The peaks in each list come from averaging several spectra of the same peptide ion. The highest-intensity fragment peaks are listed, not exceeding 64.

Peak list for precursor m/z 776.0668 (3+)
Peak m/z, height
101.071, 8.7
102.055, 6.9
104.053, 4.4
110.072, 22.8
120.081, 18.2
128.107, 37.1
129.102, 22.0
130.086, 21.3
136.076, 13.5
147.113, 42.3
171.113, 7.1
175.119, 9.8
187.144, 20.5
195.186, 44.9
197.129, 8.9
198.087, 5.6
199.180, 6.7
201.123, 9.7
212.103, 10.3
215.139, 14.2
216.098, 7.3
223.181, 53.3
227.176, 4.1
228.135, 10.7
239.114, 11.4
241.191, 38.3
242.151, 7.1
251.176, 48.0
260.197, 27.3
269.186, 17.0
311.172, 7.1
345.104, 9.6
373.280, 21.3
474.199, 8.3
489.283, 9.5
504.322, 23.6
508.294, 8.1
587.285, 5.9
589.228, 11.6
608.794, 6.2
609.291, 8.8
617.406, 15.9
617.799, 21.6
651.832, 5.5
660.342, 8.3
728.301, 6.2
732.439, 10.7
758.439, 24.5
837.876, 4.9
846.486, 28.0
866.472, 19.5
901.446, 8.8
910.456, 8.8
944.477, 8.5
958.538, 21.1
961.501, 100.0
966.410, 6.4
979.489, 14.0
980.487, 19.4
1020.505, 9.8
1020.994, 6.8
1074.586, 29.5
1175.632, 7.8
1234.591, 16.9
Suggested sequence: IIT[Carbamyl]HPNFNGNTLDNDIMLIK, confident, 99%
Molecular formula: C102H164N28O32S; Monoisotopic mass: 2325.1787 Da; Matched intensity: 53%; Backbone bonds with an ion: 13 of 19; Order not fixed by the main ion series: T3-H4, P5-N8, G9-N10
Peak labels:
mz,ion
961.50,y8
147.11,y1
1074.59,y9
846.49,y7
260.20,y2
504.32,y4
110.07,imm. H
129.10,y1-H2O
617.80,b11-H2O^2+
130.09,y1-NH3
373.28,y3
187.14,y3^2+
980.49,b8
120.08,imm. F
1234.59,b11-H2O
617.41,y5
215.14,int. TL
732.44,y6
212.10,int. PN
345.10,int. DND
197.13,int. TL-H2O
901.45,y16-NH3^2+
944.48,y8-NH3
474.20,int. NDIM
508.29,b4
1175.63,y10
216.10,int. NT
199.18,a2
198.09,int. NT-H2O
104.05,imm. M
227.18,b2

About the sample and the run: Biological source: Escherichia coli. MS/MS fragmentation: HCD.